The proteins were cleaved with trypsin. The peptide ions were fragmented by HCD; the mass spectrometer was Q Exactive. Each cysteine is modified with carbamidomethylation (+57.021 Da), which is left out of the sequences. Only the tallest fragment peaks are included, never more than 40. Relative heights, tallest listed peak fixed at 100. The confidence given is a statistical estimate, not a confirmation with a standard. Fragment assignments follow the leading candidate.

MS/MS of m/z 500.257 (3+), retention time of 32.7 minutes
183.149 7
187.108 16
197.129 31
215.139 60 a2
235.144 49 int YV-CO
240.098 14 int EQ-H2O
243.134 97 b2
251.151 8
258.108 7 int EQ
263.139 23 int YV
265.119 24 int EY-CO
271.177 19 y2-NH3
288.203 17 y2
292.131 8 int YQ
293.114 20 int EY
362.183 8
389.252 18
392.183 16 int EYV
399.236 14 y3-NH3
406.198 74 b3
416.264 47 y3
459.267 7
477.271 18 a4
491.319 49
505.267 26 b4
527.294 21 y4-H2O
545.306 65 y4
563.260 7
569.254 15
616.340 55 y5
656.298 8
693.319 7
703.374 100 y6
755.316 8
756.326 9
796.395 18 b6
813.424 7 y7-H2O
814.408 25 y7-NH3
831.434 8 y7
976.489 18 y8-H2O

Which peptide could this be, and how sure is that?
IEYVYQSAEQLR
How sure: 99%

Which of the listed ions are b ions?
b2, b3, b4 and b6.

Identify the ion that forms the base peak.
The signal at m/z 703.374 is annotated y6: the last 6 residues (SAEQLR), charge 1+.

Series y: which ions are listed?
y2, y3, y4, y5, y6 and y7.

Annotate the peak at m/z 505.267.
m/z 505.267 = b4; the first 4 residues (IEYV), charge 1+.